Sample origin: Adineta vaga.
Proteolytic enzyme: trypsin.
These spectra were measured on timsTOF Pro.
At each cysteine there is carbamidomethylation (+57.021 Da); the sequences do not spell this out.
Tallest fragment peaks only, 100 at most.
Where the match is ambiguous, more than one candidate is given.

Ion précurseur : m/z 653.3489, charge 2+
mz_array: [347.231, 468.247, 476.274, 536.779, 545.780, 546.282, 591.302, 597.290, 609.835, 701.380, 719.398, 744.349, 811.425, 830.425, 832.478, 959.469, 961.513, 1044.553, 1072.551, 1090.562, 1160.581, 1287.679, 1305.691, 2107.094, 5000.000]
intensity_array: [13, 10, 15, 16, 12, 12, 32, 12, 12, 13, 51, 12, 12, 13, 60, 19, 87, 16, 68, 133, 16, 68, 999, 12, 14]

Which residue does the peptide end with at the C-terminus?
Residue: lysine (K).

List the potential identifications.
SKEEIKDELSK [confident, 99%]

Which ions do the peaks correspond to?
347.231 (y3) | 476.274 (y4) | 536.779 (b9++) | 545.780 (y9++) | 546.282 (y9++ M+1) | 591.302 (y5) | 609.835 (y10++) | 701.380 (y6-H2O) | 719.398 (y6) | 830.425 (b7) | 832.478 (y7) | 959.469 (b8) | 961.513 (y8) | 1044.553 (a9) | 1072.551 (b9) | 1090.562 (y9) | 1305.691 (precursor)

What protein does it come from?
RRM domain-containing protein (EDS130_LOCUS8856, A0A813YCM3, Adineta ricciae), residues 269 to 279; it is shared, with other genes numbering 2.

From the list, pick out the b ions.
b7, b8 and b9.